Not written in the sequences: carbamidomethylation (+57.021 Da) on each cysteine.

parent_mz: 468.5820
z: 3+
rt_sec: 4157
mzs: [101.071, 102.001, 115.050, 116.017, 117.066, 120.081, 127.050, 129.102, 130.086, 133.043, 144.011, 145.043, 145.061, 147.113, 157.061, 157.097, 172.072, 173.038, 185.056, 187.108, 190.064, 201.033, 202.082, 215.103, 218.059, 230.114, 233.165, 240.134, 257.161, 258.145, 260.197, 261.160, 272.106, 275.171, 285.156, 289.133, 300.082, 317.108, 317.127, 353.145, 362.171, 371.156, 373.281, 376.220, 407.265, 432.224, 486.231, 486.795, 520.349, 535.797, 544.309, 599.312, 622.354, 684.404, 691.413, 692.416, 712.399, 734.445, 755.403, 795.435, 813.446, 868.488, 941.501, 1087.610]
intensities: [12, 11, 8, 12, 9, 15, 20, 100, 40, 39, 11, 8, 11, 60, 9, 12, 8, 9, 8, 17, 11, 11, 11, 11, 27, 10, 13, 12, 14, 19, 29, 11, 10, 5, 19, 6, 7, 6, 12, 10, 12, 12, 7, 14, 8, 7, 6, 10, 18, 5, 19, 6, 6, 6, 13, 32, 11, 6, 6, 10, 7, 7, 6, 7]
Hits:
1. CGVDVDRLITQK 99%
PTMs: only the fixed ones; Chemical formula: C58H102N18O20S; Calculated mass: 1402.7238 Da; Backbone bonds with an ion: 7 of 11; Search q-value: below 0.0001; Residues the ladder does not order: V5-I9
Peak annotations:
- Q immonium, 101.071
- y1-H2O, 129.102
- y1-NH3, 130.086
- a1, 133.043
- y1, 147.113
- a2, 190.064
- b2, 218.059
- y2-H2O, 257.161
- y2-NH3, 258.145
- y2, 275.171
- a3, 289.133
- b3, 317.127
- y3, 376.220
- internal DVDR, 486.231
- y8++, 486.795
- y9-NH3++, 535.797
- y9++, 544.309
- y11++, 622.354
- y9, 1087.610

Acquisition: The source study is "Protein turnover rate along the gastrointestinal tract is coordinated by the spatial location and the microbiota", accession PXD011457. This one is from Mus musculus. Sample details: fraction: SAX fraction pH 11. Proteolysis: trypsin. How were the ions fragmented? By HCD.